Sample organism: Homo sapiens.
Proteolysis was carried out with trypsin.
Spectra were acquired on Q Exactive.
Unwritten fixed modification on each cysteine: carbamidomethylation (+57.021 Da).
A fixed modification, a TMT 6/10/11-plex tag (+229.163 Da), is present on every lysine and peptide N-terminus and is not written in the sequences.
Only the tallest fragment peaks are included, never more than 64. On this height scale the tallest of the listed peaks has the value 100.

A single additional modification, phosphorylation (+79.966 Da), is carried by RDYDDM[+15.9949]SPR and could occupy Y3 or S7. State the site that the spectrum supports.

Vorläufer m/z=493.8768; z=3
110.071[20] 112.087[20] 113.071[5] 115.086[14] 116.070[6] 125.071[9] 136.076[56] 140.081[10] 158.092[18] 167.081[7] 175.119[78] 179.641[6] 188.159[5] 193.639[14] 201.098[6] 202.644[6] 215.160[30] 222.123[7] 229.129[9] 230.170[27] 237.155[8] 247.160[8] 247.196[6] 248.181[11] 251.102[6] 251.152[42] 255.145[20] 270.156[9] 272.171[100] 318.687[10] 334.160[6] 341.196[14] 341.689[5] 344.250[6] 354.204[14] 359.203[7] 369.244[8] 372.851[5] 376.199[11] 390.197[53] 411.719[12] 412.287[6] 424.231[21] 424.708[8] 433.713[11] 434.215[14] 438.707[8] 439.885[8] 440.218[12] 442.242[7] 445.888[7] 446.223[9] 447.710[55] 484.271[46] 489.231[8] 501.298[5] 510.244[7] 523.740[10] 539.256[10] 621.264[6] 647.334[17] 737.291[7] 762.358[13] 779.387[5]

Agreement with b_4²⁺ at 390.197, b_5²⁺ at 447.710 and b_4 at 779.387 is found for S7 but not for Y3. site: S7 | peptide: RDYDDM[+15.9949]S[+79.9663]PR.

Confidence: confident
Identified fragments: y_1 +R at 175.119; y_2 +P at 272.171; b_1²⁺ +R at 193.639; b_2 +D at 501.298; b_2²⁺ at 251.152; b_4 +YD at 779.387; b_4²⁺ at 390.197; b_5²⁺ +D at 447.710; y_1-NH3 at 158.092; y_2-NH3 at 255.145; y_3-H3PO4 at 341.196; b_2-NH3 at 484.271; b_3-NH3 at 647.334; b_4-NH3 at 762.358; b_5-H2O²⁺ at 438.707; imm R-NH3 at 112.087; imm Y at 136.076; tag ion at 230.170